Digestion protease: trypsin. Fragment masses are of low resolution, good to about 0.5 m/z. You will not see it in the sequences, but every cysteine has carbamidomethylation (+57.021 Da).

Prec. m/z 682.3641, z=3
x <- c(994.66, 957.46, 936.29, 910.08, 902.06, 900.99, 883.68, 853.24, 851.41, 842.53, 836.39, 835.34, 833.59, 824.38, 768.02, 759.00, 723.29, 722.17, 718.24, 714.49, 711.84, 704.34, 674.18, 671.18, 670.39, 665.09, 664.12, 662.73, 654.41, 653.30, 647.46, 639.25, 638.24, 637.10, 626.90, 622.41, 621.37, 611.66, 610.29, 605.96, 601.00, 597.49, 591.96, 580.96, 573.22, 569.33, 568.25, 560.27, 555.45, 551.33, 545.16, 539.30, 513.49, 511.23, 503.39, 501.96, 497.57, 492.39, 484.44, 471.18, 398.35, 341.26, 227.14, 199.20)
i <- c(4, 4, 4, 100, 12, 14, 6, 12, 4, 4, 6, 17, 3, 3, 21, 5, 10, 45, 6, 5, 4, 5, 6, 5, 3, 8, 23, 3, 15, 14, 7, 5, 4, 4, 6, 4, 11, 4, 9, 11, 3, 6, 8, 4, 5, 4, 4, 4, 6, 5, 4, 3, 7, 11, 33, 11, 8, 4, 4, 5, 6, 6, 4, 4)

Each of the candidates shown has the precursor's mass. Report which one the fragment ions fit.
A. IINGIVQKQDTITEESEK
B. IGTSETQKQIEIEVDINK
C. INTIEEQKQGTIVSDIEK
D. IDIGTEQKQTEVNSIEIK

Result: A, IINGIVQKQDTITEESEK. The number of matched b and y ions is 21 for A, 3 for B, 2 for C and 4 for D.

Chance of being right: 99%
Labelled peaks:
* 199.20 = a2
* 227.14 = b2
* 341.26 = b3
* 497.57 = b9(2+)
* 511.23 = b5
* 555.45 = b10(2+)
* 605.96 = b11(2+)
* 610.29 = b6
* 621.37 = y5
* 622.41 = y5 13C
* 653.30 = b12-H2O(2+)
* 654.41 = y11(2+)
* 718.24 = y12(2+)
* 722.17 = y6
* 723.29 = y6 13C
* 768.02 = y13(2+)
* 824.38 = y14(2+)
* 835.34 = y7
* 836.39 = y7 13C
* 853.24 = y15(2+)
* 900.99 = y16-H2O(2+)
* 910.08 = y16(2+)
* 936.29 = y8
* 994.66 = b9